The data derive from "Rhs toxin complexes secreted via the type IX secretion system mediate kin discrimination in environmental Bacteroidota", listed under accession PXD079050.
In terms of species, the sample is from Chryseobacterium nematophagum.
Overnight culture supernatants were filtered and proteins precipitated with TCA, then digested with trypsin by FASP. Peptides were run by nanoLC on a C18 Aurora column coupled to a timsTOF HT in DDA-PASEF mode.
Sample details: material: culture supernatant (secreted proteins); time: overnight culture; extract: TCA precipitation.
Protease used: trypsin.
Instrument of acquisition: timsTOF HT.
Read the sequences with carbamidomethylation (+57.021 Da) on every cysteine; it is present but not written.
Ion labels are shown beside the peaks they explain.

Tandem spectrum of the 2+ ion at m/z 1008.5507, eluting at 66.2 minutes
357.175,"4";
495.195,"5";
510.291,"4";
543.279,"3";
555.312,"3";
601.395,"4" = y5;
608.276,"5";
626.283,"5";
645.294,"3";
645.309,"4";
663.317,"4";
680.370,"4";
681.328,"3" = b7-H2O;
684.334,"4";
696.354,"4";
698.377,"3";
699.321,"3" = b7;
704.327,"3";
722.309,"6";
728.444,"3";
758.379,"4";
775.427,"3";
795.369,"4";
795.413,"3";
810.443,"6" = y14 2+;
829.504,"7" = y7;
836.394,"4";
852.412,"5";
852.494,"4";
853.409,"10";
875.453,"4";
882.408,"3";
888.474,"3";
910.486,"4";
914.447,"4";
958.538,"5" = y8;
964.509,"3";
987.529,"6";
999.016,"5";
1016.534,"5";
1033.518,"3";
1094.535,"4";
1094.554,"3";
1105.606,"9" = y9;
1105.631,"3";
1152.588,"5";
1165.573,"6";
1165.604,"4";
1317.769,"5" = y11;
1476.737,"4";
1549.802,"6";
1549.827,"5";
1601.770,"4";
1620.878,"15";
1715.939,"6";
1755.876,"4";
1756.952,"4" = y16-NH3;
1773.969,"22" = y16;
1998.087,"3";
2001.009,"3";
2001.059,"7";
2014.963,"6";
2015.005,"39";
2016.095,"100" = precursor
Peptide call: EIGPNSTLVFEVELLDIK [fairly confident]
Molecular formula: C92H150N20O30
Monoisotopic mass: 2015.0827 Da
Error: +2.1 ppm
Intensity explained: 38%
Cleavages seen: 7 of 17
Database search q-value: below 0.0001
From protein: Peptidyl-prolyl cis-trans isomerase (D1631_15770, A0A3M7TJ13)
Residues: 127-144
Protein's organism: Chryseobacterium nematophagum
Neutral mass: 2015.087 Da
Residues the ladder does not order: E1-I2, G3-P4, N5-T7, L8-V9, V12-E13, L14-K18